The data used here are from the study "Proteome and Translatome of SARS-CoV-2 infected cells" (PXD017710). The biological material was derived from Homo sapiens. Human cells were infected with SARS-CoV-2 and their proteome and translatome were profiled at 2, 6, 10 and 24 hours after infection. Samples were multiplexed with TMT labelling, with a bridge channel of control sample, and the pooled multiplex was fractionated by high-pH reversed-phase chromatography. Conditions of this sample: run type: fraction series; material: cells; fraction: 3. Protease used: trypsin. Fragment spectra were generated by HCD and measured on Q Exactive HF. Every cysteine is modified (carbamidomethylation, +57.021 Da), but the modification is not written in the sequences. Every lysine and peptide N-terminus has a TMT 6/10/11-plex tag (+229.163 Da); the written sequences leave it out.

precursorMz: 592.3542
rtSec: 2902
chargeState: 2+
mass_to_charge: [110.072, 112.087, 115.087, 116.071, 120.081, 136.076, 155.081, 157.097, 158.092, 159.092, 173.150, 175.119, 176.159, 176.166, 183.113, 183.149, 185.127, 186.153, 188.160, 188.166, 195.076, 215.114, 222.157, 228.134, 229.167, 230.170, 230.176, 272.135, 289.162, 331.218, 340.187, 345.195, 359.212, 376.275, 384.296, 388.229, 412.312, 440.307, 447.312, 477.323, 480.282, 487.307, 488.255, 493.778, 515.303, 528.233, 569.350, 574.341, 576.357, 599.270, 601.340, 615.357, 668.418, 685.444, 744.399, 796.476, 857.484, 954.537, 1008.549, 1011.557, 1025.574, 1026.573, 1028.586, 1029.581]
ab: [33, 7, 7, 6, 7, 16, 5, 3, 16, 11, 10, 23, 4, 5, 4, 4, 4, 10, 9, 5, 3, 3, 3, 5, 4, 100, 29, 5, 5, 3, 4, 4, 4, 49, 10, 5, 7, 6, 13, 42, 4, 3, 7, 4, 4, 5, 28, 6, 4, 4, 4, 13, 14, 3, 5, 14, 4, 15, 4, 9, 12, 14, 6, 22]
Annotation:
- 175.119: y(1)
- 289.162: y(3)
- 388.229: y(4)
- 615.357: y(6)
- 744.399: y(7)
- 857.484: y(8)
- 440.307: b(2)
- 569.350: b(3)
- 668.418: b(4)
- 796.476: b(5)
- 158.092: y(1)-NH3
- 215.114: y(2)-NH3
- 272.135: y(3)-NH3
- 412.312: a(2)
- 112.087: imm(R-NH3)
- 230.170: intact tag
Putative peptide: PIEVQVGGR
Confidence: 0.99
Chemical formula: C49[13C]4H91N14[15N]O15; Monoisotopic mass: 1182.6924 Da; Mass error: +1.3 ppm; Share of listed intensity explained: 36%; Backbone bonds with an ion: 7 of 8; From protein: Probable ATP-dependent RNA helicase DDX46 (DDX46, Q7L014); Position in protein: 578-586; Measured neutral mass: 1182.694 Da; Residues the ladder does not order: none